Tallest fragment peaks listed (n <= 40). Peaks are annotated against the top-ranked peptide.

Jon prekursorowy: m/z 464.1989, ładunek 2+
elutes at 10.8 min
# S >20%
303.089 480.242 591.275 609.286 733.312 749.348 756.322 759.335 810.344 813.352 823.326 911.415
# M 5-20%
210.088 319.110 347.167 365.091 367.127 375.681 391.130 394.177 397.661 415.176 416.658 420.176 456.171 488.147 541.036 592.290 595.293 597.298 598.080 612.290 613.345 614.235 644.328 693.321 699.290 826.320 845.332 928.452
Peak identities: 319.110 (b3) | 391.130 (internal GM[+15.9949]EG) | 480.242 (y4) | 488.147 (b5-NH3) | 591.275 (y5-H2O) | 609.286 (y5) | 749.348 (y7-CH4SO) | 756.322 (y6) | 813.352 (y7)
Candidate: NGM[+15.9949]EGFEK - 99%
Modified residues: oxidation on M3
Mass error: +3.1 ppm
Order not shown by the fragments: G5-K8

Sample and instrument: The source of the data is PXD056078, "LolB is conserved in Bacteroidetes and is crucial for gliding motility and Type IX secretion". The sample was prepared from Flavobacterium johnsoniae. Enzymatic digestion was performed using trypsin. MS used: timsTOF Pro.